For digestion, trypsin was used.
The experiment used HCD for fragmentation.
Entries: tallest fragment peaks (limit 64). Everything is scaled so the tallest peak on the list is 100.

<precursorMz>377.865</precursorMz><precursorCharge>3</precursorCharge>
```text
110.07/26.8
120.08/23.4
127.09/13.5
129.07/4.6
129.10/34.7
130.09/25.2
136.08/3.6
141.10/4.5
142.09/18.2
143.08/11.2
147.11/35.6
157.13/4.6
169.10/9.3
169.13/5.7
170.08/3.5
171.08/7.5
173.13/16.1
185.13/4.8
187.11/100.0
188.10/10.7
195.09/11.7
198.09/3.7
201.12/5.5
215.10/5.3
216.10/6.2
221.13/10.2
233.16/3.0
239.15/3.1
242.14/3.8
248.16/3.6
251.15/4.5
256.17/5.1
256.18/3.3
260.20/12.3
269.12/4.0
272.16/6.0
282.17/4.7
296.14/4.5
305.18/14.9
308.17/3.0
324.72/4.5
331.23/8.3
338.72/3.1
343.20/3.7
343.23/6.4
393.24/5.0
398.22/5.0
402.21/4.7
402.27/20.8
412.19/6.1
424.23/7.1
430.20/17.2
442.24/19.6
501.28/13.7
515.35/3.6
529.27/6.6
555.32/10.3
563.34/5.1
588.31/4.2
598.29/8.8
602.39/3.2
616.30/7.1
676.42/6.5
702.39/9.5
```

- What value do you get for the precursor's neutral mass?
  1130.573 Da, which is the difference m/z − 1.00728 multiplied by 3.

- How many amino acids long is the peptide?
  10 residues.

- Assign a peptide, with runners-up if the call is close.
  DVNTFIHGTK
Posterior probability: 99%

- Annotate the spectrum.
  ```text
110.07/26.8 imm(H)
120.08/23.4 imm(F)
127.09/13.5 n/a
129.07/4.6 n/a
129.10/34.7 y1-H2O
130.09/25.2 y1-NH3
136.08/3.6 n/a
141.10/4.5 n/a
142.09/18.2 n/a
143.08/11.2 n/a
147.11/35.6 y1
157.13/4.6 n/a
169.10/9.3 n/a
169.13/5.7 n/a
170.08/3.5 n/a
171.08/7.5 n/a
173.13/16.1 n/a
185.13/4.8 n/a
187.11/100.0 a2
188.10/10.7 internal NT-CO
195.09/11.7 internal HG
198.09/3.7 internal NT-H2O
201.12/5.5 n/a
215.10/5.3 b2
216.10/6.2 internal NT
221.13/10.2 n/a
233.16/3.0 n/a
239.15/3.1 n/a
242.14/3.8 n/a
248.16/3.6 y2
251.15/4.5 internal IH
256.17/5.1 n/a
256.18/3.3 n/a
260.20/12.3 n/a
269.12/4.0 n/a
272.16/6.0 n/a
282.17/4.7 n/a
296.14/4.5 internal HGT
305.18/14.9 y3
308.17/3.0 internal IHG
324.72/4.5 n/a
331.23/8.3 n/a
338.72/3.1 n/a
343.20/3.7 n/a
343.23/6.4 n/a
393.24/5.0 n/a
398.22/5.0 internal FIH
402.21/4.7 n/a
402.27/20.8 n/a
412.19/6.1 n/a
424.23/7.1 y4-H2O
430.20/17.2 n/a
442.24/19.6 y4
501.28/13.7 n/a
515.35/3.6 n/a
529.27/6.6 n/a
555.32/10.3 y5
563.34/5.1 n/a
588.31/4.2 n/a
598.29/8.8 n/a
602.39/3.2 n/a
616.30/7.1 n/a
676.42/6.5 n/a
702.39/9.5 y6
```
Apparently also in the isolation window: VRHIGLIPVK, charge 3, m/z 377.92; its peaks: 256.18 b2 | 343.23 y3 | 393.24 b3 | 563.34 b5 | 676.42 b6